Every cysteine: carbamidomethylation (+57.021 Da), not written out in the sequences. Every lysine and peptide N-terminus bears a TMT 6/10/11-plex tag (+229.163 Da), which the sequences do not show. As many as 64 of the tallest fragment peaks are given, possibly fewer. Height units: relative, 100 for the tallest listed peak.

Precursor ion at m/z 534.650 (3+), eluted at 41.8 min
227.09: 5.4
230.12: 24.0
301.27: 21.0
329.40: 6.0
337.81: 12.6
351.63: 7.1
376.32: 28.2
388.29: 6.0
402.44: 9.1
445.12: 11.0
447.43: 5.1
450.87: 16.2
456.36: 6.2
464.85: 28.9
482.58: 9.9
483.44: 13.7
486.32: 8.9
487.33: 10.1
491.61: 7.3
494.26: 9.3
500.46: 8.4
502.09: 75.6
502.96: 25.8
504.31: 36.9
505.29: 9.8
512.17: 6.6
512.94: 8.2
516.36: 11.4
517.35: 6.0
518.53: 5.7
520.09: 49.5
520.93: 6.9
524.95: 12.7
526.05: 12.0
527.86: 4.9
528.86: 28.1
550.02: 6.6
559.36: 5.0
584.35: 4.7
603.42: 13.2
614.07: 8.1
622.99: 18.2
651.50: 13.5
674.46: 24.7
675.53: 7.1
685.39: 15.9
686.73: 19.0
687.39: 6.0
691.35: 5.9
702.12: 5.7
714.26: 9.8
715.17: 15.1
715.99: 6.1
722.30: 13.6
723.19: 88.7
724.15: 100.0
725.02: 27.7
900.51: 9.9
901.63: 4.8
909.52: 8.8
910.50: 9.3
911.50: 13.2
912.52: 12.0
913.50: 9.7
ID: ASGRTPEAVQK (99%)
Mods: only the fixed ones
Molecular formula: C63[13C]8H122N18[15N]2O21
Monoisotopic mass: 1600.9302 Da
Intensity explained: 32%
Bond coverage: 8 of 10
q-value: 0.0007
Organism: Homo sapiens
Observed mass: 1600.928 Da
Residues whose order the peaks leave open: G3-T5
Assignments:
* 301.27 = b(1)
* 337.81 = y(4)++
* 351.63 = b(5)++
* 376.32 = y(1)
* 388.29 = b(2)
* 402.44 = y(5)++
* 450.87 = y(6)++
* 464.85 = b(7)++
* 486.32 = y(2)-H2O
* 487.33 = y(2)-NH3
* 500.46 = b(8)++
* 504.31 = y(2)
* 505.29 = y(2) isotope
* 528.86 = prec-H2O+++
* 550.02 = b(9)++
* 584.35 = b(4)-NH3
* 603.42 = y(3)
* 614.07 = b(10)++
* 651.50 = y(10)++
* 674.46 = y(4)
* 675.53 = y(4) isotope
* 900.51 = y(6)
* 901.63 = y(6) isotope
* 910.50 = b(7)-H2O

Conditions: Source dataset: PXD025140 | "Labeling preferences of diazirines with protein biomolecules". Source organism: Homo sapiens. Experimental condition: strain: SK-N-SH; material: cells; extract: streptavidin enrichment of probe-labelled proteins, tryptic peptides; fraction: fraction 3. Protein digestion was performed with trypsin. Fragmentation by CID; spectra measured on Orbitrap Fusion. Fragment masses are of low resolution, good to about 0.5 m/z.